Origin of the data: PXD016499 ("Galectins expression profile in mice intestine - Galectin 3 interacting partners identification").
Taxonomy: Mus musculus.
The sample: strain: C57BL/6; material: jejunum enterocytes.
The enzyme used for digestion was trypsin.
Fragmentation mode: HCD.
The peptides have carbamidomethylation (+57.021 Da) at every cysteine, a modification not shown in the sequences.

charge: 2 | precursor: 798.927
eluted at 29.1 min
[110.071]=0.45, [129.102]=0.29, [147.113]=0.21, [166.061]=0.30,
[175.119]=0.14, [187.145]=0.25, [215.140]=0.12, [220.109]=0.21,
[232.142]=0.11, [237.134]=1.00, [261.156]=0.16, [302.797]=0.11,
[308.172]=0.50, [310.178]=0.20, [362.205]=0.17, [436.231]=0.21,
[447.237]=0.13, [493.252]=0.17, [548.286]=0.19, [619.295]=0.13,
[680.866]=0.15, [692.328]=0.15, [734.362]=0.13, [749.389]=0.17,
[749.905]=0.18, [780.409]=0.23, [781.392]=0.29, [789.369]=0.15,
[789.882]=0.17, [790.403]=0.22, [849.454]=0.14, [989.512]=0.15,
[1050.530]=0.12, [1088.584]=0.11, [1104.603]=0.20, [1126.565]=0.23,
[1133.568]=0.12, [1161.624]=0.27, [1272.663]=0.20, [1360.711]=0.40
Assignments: 147.11 is y1+ +K, 261.16 is y2+ +N, 362.21 is y3+ +T, 1104.60 is y10+, 1161.62 is y11+ +G, 1360.71 is y13+ +AQ, 680.87 is y13++, 749.39 is y14++ +H, 237.13 is b2+ +VH, 308.17 is b3+ +A, 436.23 is b4+ +Q, 493.25 is b5+ +G, 1088.58 is b11+, 129.10 is y1-H2O+, 692.33 is y6-NH3+, 1272.66 is y12-NH3+, 110.07 is imm. H
Best hit: VHAQGPGLKEAFTNK - 0.99
PTMs: none; Formula: C71H113N21O21; Explained intensity: 54%; Cleavages seen: 9 of 14; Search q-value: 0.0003; Protein: Filamin-B (Flnb, Q80X90); Protein positions: 1331-1345; Protein's organism: Mus musculus